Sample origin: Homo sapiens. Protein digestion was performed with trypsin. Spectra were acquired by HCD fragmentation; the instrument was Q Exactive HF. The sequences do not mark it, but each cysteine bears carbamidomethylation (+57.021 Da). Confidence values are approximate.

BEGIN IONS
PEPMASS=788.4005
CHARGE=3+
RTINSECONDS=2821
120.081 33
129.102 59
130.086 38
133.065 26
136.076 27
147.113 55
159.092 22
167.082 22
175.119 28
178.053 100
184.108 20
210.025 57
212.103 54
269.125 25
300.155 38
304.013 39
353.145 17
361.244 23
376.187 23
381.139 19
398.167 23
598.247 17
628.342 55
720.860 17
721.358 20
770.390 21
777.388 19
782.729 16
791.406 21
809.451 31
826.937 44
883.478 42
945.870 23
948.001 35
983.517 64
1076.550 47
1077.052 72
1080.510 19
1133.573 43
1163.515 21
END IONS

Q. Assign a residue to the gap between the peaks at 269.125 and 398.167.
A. Subtraction gives 129.042, which matches the residue mass of glutamate (E) (129.043).

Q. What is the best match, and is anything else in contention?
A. PNGEAEILVFGRPSYQEDTIK
Confidence: confident, 99%

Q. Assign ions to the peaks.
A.
ion	m/z
imm. F	120.081
y(1)-H2O	129.102
y(1)-NH3	130.086
imm. Y	136.076
y(1)	147.113
a(2)	184.108
b(2)	212.103
b(3)	269.125
y(3)	361.244
b(4)-NH3	381.139
b(4)	398.167
b(6)	598.247
y(12)²⁺	720.860
y(12)²⁺ 13C	721.358
y(13)²⁺	770.390
parent-NH3³⁺	782.729
y(14)²⁺	826.937
y(15)²⁺	883.478
y(16)²⁺	948.001
y(17)²⁺	983.517
y(19)²⁺	1076.550
y(19)²⁺ 13C	1077.052
y(20)²⁺	1133.573

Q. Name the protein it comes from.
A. KH domain-containing protein 3 (KHDC3L, Q587J8), residues 81 to 101.

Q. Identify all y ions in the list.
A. y1, y3, y12, y13, y14, y15, y16, y17, y19 and y20.